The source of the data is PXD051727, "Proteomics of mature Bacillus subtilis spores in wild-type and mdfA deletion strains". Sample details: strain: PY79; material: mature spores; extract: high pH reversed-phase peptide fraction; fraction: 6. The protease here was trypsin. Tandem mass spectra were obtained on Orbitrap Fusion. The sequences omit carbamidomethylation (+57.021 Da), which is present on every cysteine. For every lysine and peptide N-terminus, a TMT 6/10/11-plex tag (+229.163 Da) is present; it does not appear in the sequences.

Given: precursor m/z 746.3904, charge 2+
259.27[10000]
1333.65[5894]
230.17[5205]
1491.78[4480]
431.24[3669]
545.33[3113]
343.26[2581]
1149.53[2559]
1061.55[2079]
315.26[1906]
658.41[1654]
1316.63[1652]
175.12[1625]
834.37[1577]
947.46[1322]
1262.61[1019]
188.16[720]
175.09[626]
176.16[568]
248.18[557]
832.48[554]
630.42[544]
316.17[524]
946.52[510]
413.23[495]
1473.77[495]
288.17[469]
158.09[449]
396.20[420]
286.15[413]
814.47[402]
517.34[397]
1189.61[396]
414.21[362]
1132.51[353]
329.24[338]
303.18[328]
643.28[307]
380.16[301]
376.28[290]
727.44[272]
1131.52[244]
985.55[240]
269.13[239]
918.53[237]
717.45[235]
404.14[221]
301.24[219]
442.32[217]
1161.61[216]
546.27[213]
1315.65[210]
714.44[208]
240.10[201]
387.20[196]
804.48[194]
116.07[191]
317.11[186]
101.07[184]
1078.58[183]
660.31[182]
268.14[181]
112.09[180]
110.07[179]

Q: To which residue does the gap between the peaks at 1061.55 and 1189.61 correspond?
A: That is a gap of 128.06, so it matches glutamine (Q) (residue mass 128.06).

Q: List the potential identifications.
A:
  LW[Oxidation]LSSNDQQR, probable

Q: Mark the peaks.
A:
- 101.07: Imm-Q
- 112.09: Imm-R-NH3
- 158.09: y1-NH3
- 175.12: y1
- 230.17: tag ion
- 286.15: y2-NH3
- 288.17: int(W[Oxidation]L-CO)
- 303.18: y2
- 315.26: a1
- 316.17: int(W[Oxidation]L)
- 317.11: int(SND)
- 343.26: b1
- 404.14: int(SSND)
- 413.23: y3-H2O
- 414.21: y3-NH3
- 431.24: y3
- 517.34: a2
- 545.33: b2
- 546.27: y4
- 630.42: a3
- 643.28: y5-NH3
- 658.41: b3
- 660.31: y5
- 727.44: b4-H2O
- 804.48: a5
- 814.47: b5-H2O
- 832.48: b5
- 834.37: y7
- 918.53: a6
- 946.52: b6
- 947.46: y8
- 1061.55: b7
- 1131.52: y9-H2O
- 1132.51: y9-NH3
- 1149.53: y9
- 1161.61: a8
- 1189.61: b8
- 1491.78: p